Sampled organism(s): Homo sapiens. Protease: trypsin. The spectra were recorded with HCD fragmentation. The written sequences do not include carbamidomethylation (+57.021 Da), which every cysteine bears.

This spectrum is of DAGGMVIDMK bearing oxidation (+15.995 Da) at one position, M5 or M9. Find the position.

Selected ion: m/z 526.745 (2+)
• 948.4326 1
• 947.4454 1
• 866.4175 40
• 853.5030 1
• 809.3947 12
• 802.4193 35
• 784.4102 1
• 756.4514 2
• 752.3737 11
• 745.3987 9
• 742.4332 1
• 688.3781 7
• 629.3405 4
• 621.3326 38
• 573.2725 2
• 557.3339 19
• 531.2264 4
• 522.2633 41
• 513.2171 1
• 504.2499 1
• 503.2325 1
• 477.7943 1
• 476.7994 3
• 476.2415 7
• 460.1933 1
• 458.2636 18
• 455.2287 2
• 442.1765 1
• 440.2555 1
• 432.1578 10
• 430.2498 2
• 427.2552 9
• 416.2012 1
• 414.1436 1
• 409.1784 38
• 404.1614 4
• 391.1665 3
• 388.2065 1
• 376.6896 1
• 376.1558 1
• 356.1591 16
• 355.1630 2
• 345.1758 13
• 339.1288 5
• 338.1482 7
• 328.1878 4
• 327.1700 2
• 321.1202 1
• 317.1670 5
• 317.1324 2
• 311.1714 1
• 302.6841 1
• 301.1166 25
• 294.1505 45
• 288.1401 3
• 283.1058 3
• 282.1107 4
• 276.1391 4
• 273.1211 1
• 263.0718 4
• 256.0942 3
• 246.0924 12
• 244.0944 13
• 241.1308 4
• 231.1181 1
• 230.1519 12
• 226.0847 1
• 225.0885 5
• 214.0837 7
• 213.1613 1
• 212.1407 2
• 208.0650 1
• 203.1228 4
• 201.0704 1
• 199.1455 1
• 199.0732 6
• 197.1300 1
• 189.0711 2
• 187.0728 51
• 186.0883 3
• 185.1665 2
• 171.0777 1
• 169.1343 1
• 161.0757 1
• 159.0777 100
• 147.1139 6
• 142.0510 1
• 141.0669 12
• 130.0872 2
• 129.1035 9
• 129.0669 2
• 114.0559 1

Fits M9, not M5: y2 at 294.1505, y4 at 522.2633 and y5 at 621.3326. Site assignment: M9 (DAGGMVIDM[+15.9949]K).

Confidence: 0.99
Marked peaks:
- y1, 147.1139
- y2, 294.1505
- y3, 409.1784
- y4, 522.2633
- y5, 621.3326
- y5^2, 311.1714
- y6, 752.3737
- y6^2, 376.6896
- y7, 809.3947
- y8, 866.4175
- b2, 187.0728
- b3, 244.0944
- b4, 301.1166
- b5, 432.1578
- b6, 531.2264
- y1-18, 129.1035
- y1-17, 130.0872
- y2-64, 230.1519
- y2-18, 276.1391
- y3-18, 391.1665
- y4-64, 458.2636
- y4-18, 504.2499
- y5-64, 557.3339
- y6-64, 688.3781
- y7-64, 745.3987
- y8-64, 802.4193
- b3-18, 226.0847
- b4-18, 283.1058
- b5-18, 414.1436
- b6-18, 513.2171
- a2, 159.0777
- a4, 273.1211
- a5, 404.1614
- a6, 503.2325
- internal-AG, 129.0669
- internal-GM-28, 161.0757
- internal-VI-28, 185.1665
- internal-AGG, 186.0883
- internal-GM, 189.0711
- internal-MV-28, 203.1228
- internal-VI, 213.1613
- internal-MV, 231.1181
- internal-GGM, 246.0924
- internal-DM[+15.9949], 263.0718
- internal-GMV, 288.1401
- internal-AGGM, 317.1324
- internal-VID, 328.1878
- internal-IDM[+15.9949], 376.1558